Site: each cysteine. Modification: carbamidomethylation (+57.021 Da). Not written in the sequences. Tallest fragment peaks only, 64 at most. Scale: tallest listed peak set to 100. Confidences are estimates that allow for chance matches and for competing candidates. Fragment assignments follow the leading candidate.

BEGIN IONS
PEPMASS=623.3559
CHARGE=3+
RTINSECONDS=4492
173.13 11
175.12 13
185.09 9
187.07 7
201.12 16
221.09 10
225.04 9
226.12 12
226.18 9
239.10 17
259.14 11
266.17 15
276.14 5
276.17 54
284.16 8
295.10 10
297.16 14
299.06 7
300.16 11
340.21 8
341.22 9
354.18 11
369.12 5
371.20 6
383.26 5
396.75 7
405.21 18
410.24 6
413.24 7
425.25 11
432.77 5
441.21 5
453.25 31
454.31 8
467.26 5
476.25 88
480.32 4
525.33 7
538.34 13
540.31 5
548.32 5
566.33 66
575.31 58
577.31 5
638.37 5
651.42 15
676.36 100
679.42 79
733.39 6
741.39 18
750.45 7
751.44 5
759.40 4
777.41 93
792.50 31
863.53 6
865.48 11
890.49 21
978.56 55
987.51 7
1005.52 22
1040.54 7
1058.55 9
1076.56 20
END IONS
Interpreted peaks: y6 676.36 | y7 777.41 | y4 476.25 | b8 679.42 | b7 566.33 | y5 575.31 | b11 978.56 | y2 276.17 | internal PGAAGV 453.25 | b9 792.50 | y9 1005.52 | y8 890.49 | y10 1076.56 | y3 405.21 | internal TV 201.12 | a8 651.42 | internal PGAA 297.16 | a7 538.34 | y1 175.12 | internal PGA 226.12 | internal IAD 300.16 | internal TV-CO 173.13 | y2-NH3 259.14 | internal PGAAG 354.18 | y10-H2O 1058.55 | internal AGVL 341.22 | internal LIAD 413.24 | y9-H2O 987.51 | internal AD 187.07 | b5 410.24 | b10 863.53 | b6 467.26 | b7-H2O 548.32 | y7-H2O 759.40
Hits:
#1 LPGAAGVLIADLTTVAETR [0.99]
Chemical formula: C82H142N22O27; Mass error: +2.3 ppm; Intensity explained: 80%; Bonds covered: 14 of 18; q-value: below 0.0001; Precursor neutral mass: 1867.046 Da

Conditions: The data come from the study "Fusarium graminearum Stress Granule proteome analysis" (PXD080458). This sample is of Fusarium graminearum origin. Sample details: extract: stress granule-enriched fraction. enzyme=trypsin. The instrument in this experiment was Q Exactive.